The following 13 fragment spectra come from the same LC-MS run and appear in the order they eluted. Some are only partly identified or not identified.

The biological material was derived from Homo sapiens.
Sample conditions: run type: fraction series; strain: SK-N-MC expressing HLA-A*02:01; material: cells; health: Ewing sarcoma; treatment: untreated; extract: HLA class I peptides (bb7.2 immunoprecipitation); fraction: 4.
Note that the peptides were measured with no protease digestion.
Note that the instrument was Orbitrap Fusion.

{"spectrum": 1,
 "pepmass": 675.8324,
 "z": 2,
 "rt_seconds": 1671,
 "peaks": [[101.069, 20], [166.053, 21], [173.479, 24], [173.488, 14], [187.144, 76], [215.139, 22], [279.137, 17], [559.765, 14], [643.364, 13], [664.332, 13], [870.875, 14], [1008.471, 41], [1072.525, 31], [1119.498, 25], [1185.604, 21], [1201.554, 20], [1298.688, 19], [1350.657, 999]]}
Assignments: y1+ +M(ox) at 166.053 | y2+ +L at 279.137 | y5+ +EKQ at 664.332 | y8+ +SEQ at 1008.471 | b2+ +TI at 215.139 | b9+ at 1072.525 | b10+ +L at 1185.604 | y9-NH3+ at 1119.498 | y9-H2O++ at 559.765 | a2+ at 187.144 | p+ at 1350.657 | imm. Q at 101.069
First choice: TIQSEQEKQLM(ox) [highly likely]
Modified residues: oxidation on M11; Precursor error: +0.4 ppm; Cleavages seen: 5 of 10; Measured neutral mass: 1349.650 Da; Order not fixed by the main ion series: T1-I2, S4-Q6, E7-Q9

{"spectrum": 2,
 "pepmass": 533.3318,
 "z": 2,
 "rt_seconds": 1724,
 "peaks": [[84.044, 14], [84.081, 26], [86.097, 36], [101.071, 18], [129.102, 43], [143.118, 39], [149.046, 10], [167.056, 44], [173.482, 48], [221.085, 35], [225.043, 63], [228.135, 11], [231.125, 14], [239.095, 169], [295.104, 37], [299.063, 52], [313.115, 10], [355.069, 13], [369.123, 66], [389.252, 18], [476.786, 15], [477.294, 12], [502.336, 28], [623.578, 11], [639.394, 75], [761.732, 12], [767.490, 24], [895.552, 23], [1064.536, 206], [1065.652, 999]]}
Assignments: y3+ +RTI at 389.252 | y4+ +I at 502.336 | y5+ +H at 639.394 | y6+ +K at 767.490 | y7+ +Q at 895.552 | a2+ at 143.118 | p+ at 1065.652 | imm. Q-NH3 at 84.044 | imm. K-NH3 at 84.081 | imm. L/I at 86.097 | imm. Q at 101.071
First choice: GIQKHIRTI [highly likely]
Modified residues: none; Precursor error: +3.4 ppm; Cleavages seen: 5 of 8; Measured neutral mass: 1064.649 Da; Order not fixed by the main ion series: G1-I2, R7-I9

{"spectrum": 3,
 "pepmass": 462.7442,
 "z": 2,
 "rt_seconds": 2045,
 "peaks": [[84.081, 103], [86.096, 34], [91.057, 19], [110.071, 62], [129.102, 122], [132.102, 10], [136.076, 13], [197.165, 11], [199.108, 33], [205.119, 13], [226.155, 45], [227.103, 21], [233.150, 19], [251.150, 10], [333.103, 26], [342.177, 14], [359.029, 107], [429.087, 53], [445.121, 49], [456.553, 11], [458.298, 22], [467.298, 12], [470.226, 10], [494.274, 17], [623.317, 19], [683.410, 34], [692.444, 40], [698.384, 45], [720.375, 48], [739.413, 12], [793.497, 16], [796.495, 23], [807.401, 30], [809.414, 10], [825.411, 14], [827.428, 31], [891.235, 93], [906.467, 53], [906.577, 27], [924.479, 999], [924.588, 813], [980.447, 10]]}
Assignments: y2+ +SV at 205.119 | y3+ +H at 342.177 | y6+ +KDL at 698.384 | y7+ +E at 827.428 | b2+ +PE at 227.103 | b4+ +KD at 470.226 | b6+ +LH at 720.375 | b7+ +S at 807.401 | y7-H2O+ at 809.414 | a2+ at 199.108 | p+ at 924.479 | imm. K-NH3 at 84.081 | imm. L/I at 86.096 | imm. H at 110.071
First choice: PEKDLHSV [highly likely]
Modified residues: none; Precursor error: +2.8 ppm; Cleavages seen: 6 of 7; Measured neutral mass: 923.474 Da; Order not fixed by the main ion series: K3-D4
Another precursor seems to contribute: KLGPAPKTL/2 at m/z 462.80, with y1+ at 132.102 | y2+ at 233.150 | y4+ at 458.298 | b5+ at 467.298 | y7+ at 683.410 | b7+ at 692.444 | b8+ at 793.497 | y8+ at 796.495

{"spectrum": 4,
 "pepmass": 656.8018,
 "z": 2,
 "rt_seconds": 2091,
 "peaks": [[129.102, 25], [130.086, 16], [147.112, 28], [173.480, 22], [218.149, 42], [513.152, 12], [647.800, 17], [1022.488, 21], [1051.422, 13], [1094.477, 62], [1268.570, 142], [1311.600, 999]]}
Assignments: nothing assigned
First choice: none found
Measured neutral mass: 1311.589 Da

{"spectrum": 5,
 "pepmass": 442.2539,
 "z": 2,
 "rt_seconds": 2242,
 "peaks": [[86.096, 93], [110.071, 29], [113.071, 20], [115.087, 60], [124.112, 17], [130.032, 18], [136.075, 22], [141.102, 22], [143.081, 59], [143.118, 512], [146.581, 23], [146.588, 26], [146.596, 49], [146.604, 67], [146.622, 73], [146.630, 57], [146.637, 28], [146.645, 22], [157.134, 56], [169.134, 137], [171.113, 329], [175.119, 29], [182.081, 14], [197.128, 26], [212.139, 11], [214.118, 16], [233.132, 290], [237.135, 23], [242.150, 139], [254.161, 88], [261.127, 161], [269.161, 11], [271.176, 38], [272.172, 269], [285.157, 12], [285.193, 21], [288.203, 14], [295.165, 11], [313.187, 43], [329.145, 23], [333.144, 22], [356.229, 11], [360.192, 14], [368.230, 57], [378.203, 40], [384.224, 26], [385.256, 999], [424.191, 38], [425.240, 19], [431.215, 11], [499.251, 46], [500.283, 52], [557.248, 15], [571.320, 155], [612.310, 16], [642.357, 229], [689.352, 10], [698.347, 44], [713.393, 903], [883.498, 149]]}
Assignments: y1+ +R at 175.119 | y4+ +PEV at 500.283 | y5+ +A at 571.320 | y6+ +A at 642.357 | y7+ +A at 713.393 | b2+ +LG at 171.113 | b3+ +A at 242.150 | b4+ +A at 313.187 | b5+ +A at 384.224 | a2+ at 143.118 | a4+ at 285.193 | a5+ at 356.229 | p+ at 883.498 | AA-CO internal at 115.087 | AA internal at 143.081 | AAA internal at 214.118 | imm. L/I at 86.096
First choice: LGAAAPEVR [more likely than not] / AVAAASGAAVP-(amid) [less likely]
More than one sequence is compatible with the scan.
Measured neutral mass: 882.493 Da

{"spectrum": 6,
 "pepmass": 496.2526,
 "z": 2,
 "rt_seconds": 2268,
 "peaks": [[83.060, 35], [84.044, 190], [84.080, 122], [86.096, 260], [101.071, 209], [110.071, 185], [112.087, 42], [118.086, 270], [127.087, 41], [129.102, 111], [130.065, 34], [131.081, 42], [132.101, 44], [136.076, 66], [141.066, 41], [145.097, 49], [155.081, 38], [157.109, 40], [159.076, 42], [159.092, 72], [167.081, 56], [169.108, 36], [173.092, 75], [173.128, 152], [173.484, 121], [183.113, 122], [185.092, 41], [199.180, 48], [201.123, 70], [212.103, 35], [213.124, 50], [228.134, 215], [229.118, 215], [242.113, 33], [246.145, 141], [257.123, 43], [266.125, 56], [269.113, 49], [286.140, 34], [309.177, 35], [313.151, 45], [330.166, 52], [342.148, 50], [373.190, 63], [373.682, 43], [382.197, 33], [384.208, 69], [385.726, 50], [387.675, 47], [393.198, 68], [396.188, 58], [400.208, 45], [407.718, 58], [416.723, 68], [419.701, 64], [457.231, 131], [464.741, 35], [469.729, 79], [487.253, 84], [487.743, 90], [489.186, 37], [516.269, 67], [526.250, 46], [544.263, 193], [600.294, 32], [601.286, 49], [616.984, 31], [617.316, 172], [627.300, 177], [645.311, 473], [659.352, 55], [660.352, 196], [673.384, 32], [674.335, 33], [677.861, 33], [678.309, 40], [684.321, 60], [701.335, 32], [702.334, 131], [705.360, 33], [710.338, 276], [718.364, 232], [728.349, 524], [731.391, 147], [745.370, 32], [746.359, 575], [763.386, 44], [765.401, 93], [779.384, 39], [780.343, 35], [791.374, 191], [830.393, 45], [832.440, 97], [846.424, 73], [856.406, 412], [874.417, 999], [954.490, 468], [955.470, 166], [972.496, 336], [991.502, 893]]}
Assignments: y1+ +V at 118.086 | y2+ +Q at 246.145 | y7+ at 763.386 | b2+ +DL at 229.118 | b5+ +SSI at 516.269 | b6+ +T at 617.316 | b7+ +E at 746.359 | b8+ +Q at 874.417 | y2-H2O+ at 228.134 | y7-H2O+ at 745.370 | b7-H2O+ at 728.349 | b8-H2O+ at 856.406 | a2+ at 201.123 | a7+ at 718.364 | a8+ at 846.424 | p-H2O++ at 487.253 | p-NH3++ at 487.743 | p+ at 991.502 | imm. E-H2O at 84.044 | imm. L/I at 86.096 | imm. Q at 101.071
First choice: DLSSITEQV [highly likely]
Modified residues: none; Precursor error: +3.7 ppm; Cleavages seen: 5 of 8; Measured neutral mass: 990.491 Da; Order not fixed by the main ion series: D1-L2, S3-I5

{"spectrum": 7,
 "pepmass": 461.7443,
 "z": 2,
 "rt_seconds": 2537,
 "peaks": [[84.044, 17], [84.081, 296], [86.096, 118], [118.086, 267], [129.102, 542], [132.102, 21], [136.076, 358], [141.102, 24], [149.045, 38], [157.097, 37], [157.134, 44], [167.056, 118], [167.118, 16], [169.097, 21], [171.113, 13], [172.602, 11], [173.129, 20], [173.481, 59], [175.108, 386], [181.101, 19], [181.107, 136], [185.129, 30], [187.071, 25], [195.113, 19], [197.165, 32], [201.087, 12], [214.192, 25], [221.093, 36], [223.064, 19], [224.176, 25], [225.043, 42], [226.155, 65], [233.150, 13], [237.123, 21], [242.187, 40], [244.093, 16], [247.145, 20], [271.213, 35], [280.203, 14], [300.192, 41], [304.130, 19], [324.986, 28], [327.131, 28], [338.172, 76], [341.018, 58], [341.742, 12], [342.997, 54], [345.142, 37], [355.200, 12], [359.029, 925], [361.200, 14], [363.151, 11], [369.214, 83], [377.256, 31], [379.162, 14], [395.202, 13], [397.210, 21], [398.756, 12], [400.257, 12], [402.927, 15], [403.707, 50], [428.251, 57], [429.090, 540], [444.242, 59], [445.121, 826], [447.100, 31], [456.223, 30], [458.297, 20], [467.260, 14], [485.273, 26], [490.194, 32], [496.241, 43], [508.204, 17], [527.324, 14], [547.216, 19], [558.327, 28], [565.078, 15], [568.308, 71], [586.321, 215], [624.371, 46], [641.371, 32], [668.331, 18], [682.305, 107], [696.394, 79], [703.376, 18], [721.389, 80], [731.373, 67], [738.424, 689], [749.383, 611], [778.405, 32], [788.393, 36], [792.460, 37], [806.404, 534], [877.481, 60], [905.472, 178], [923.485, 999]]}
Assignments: nothing assigned
First choice: unassigned
Measured neutral mass: 921.474 Da
Several fragments fit a peptide of similar m/z: KIGEGTYGV/2 at m/z 462.25, with y1+ at 118.086 | y2+ at 175.108 | b2+ at 242.187 | y3+ at 338.172 | b4+ at 428.251 | b5+ at 485.273 | y5+ at 496.241 | b6+ at 586.321 | y7+ at 682.305 | b7+ at 749.383 | b8+ at 806.404

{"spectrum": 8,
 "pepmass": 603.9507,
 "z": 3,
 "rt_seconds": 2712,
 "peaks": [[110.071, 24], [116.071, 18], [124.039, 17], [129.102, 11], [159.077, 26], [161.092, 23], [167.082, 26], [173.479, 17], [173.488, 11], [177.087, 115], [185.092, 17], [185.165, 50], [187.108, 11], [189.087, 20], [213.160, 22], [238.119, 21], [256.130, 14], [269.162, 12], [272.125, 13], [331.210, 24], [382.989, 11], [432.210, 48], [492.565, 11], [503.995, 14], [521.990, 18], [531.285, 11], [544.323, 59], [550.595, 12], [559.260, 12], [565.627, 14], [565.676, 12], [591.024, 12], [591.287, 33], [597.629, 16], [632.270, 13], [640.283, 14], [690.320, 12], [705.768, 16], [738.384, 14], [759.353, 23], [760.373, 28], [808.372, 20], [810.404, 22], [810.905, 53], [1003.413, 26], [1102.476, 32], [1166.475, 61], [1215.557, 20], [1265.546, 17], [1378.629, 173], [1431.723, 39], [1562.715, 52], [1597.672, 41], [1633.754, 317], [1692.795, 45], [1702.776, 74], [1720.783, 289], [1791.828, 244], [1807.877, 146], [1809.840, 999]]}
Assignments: nothing assigned
First choice: unassigned
Measured neutral mass: 1808.830 Da

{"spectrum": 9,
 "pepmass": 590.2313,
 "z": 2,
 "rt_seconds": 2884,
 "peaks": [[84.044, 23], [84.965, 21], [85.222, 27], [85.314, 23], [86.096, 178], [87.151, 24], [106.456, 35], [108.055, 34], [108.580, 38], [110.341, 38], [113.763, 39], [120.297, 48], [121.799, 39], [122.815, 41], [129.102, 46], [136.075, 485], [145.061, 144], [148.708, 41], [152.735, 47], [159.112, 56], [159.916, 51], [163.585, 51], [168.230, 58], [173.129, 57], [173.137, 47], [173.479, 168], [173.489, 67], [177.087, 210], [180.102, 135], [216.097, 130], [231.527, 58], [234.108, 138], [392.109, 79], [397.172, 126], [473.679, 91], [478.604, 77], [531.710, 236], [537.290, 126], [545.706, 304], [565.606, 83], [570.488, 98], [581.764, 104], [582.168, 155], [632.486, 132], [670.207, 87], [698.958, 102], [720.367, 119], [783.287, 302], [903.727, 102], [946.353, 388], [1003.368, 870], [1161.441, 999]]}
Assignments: y2+ +SA at 177.087 | y3+ +G at 234.108 | y4+ +Y at 397.172 | b6+ at 783.287 | b7+ +Y at 946.353 | b8+ +G at 1003.368 | y3-H2O+ at 216.097 | M(ox)DE internal at 392.109 | imm. E-H2O at 84.044 | imm. L/I at 86.096 | imm. Y at 136.075
First choice: IM(ox)DEDYYGSA [more likely than not]
Measured neutral mass: 1178.448 Da

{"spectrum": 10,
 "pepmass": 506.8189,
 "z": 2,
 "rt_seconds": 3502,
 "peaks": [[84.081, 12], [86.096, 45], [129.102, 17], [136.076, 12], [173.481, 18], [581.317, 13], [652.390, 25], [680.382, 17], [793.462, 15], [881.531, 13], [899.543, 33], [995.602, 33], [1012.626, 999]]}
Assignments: nothing assigned
First choice: no confident match
Measured neutral mass: 1011.623 Da

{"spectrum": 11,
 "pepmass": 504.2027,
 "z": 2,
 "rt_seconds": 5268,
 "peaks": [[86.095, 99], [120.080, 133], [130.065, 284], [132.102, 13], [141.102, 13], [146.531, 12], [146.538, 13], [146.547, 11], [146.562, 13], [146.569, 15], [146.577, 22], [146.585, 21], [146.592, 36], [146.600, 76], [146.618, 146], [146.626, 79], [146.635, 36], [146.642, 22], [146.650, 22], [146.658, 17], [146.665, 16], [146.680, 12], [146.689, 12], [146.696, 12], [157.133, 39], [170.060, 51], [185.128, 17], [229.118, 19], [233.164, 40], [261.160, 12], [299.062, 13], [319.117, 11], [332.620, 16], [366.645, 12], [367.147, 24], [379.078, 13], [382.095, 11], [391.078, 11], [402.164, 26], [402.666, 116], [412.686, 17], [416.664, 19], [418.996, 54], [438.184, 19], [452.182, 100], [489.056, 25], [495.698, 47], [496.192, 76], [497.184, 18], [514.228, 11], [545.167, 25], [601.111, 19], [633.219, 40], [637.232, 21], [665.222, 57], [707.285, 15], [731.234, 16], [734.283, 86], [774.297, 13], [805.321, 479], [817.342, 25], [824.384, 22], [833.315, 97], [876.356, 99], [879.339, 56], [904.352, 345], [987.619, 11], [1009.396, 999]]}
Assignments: nothing assigned
First choice: none found
Measured neutral mass: 1006.391 Da

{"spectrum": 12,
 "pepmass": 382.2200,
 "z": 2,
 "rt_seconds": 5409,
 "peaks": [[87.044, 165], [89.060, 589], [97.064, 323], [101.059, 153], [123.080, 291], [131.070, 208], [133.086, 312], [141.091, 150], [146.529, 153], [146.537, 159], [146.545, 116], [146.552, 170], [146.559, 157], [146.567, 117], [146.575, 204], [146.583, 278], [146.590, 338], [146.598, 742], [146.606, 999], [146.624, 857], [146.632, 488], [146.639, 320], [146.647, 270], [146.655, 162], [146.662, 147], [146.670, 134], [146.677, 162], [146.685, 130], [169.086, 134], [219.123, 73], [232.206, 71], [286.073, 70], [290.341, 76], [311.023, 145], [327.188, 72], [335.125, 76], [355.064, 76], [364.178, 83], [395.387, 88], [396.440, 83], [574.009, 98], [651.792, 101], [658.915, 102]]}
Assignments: nothing assigned
First choice: no confident match
Measured neutral mass: 762.425 Da

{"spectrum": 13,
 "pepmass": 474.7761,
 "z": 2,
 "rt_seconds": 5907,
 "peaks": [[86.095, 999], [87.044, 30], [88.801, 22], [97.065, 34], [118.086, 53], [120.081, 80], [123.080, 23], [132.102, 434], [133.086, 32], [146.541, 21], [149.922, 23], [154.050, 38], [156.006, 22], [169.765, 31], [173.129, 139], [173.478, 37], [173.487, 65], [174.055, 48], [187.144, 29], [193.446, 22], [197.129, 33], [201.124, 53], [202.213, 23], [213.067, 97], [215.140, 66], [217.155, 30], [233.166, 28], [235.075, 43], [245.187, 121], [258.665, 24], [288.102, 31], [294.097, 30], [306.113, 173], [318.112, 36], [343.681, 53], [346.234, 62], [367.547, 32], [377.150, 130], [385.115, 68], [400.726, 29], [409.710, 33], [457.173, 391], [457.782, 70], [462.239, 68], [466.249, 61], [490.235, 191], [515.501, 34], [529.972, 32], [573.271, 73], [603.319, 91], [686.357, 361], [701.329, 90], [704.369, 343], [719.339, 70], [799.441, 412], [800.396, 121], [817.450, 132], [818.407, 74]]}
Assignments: y1+ +L at 132.102 | y2+ +L at 245.187 | y3+ +T at 346.234 | b2+ +SM(ox) at 235.075 | b3+ +A at 306.113 | b4+ +A at 377.150 | b5+ +I at 490.235 | b6+ +I at 603.319 | b7+ +T at 704.369 | b8+ +L at 817.450 | b3-H2O+ at 288.102 | b7-H2O+ at 686.357 | b8-H2O+ at 799.441 | a5+ at 462.239 | IT-CO internal at 187.144 | IT-H2O internal at 197.129 | IT internal at 215.140 | imm. L/I at 86.095
First choice: SM(ox)AAIITLL [almost certain]
Modified residues: oxidation on M2; Precursor error: +1.6 ppm; Cleavages seen: 7 of 8; Measured neutral mass: 947.538 Da; Order not fixed by the main ion series: S1-M2